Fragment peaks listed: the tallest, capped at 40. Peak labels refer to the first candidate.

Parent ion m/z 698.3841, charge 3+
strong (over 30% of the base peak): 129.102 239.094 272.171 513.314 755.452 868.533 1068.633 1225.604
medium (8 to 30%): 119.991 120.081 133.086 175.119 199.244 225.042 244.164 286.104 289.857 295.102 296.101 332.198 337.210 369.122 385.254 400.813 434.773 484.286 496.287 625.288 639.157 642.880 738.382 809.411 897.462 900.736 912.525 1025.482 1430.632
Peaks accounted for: 175.119: y1 | 272.171: y2 | 385.254: y3 | 513.314: y4 | 755.452: y5 | 868.533: y6 | 434.773: y6^2 | 1068.633: y8 | 642.880: y10^2 | 625.288: b5 | 738.382: b6 | 809.411: b7 | 1025.482: b9 | 1225.604: b11 | 496.287: y4-NH3 | 332.198: internal-AFL | 484.286: internal-IK[GG]Q | 120.081: Imm-F
Rank 1: KYDAFLASESLIK[GG]QIPR, very high, 99%
Modified residues: a diglycine remnant of ubiquitin on K13 | Molecular formula: C95H153N25O28 | Calculated monoisotopic mass: 2092.1317 Da | Matched intensity: 61% | Cleavages seen: 10 of 16 | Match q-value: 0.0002 | From protein: Large ribosomal subunit protein uL1 (RPL10A, P62906) | Protein's organism: Homo sapiens | Neutral mass: 2092.130 Da

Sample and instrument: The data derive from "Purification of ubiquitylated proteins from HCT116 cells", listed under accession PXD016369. Species of origin: Homo sapiens. Experimental condition: strain: HCT116; material: cells; health: colon carcinoma; treatment: untreated; dose: 0 M; time: 0 min; extract: di-Gly peptide enrichment of TUBE-captured ubiquitylated proteins. Digest: trypsin. The experiment used Q Exactive as its mass spectrometer.